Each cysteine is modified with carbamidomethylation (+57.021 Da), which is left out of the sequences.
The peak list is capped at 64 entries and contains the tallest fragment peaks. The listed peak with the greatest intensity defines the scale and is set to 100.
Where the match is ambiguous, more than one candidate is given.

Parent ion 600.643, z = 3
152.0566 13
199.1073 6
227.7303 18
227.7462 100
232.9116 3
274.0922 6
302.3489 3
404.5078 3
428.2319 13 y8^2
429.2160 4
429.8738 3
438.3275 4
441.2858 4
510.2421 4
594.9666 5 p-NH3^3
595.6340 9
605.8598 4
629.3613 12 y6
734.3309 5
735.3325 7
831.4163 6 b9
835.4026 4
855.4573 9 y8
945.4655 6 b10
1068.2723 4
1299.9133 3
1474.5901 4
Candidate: KTEAATTAGNPEPNAVTK (60%) or something else (40%)
Precursor neutral mass: 1798.907 Da

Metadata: Peptides were generated by digestion with trypsin. The peptide ions were fragmented by HCD.